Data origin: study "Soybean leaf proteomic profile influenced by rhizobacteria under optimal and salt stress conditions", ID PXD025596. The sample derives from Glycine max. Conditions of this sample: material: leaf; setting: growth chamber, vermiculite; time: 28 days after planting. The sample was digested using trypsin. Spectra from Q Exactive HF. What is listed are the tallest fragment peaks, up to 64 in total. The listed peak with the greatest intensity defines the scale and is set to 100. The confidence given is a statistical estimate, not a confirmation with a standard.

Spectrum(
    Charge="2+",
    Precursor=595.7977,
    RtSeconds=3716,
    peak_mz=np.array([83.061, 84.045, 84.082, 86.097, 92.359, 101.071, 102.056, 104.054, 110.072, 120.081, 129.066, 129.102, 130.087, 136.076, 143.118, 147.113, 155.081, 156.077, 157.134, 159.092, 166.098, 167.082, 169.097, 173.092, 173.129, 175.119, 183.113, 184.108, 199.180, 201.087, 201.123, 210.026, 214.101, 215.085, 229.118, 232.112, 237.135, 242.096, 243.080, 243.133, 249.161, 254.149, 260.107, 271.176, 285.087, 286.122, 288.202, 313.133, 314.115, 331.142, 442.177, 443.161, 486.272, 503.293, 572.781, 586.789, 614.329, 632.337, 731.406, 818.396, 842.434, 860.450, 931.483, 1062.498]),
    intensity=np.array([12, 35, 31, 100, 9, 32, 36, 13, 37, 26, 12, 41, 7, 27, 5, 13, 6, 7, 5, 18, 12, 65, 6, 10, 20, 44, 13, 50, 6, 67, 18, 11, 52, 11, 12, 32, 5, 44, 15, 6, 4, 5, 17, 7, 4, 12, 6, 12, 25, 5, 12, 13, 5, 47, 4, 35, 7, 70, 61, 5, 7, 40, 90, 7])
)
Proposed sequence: QMAEVETNLR
Estimated probability: 0.99
Modified residues: none | Precursor error: +4.0 ppm | Intensity explained: 62% | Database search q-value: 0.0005 | Measured neutral mass: 1189.581 Da | Order not shown by the fragments: Q1-M2, T7-N8
Interpreted peaks: 175.119: y1, 288.202: y2, 503.293: y4, 632.337: y5, 731.406: y6, 860.450: y7, 931.483: y8, 260.107: b2, 331.142: b3, 271.176: y2-NH3, 486.272: y4-NH3, 614.329: y5-H2O, 842.434: y7-H2O, 242.096: b2-H2O, 243.080: b2-NH3, 313.133: b3-H2O, 314.115: b3-NH3, 442.177: b4-H2O, 443.161: b4-NH3, 101.071: a1, 232.112: a2, 586.789: p-H2O++, 173.092: AE-CO internal, 201.087: AE internal, 201.123: EV-CO internal, 229.118: EV internal, 84.045: imm E-H2O, 86.097: imm L/I, 102.056: imm E, 104.054: imm M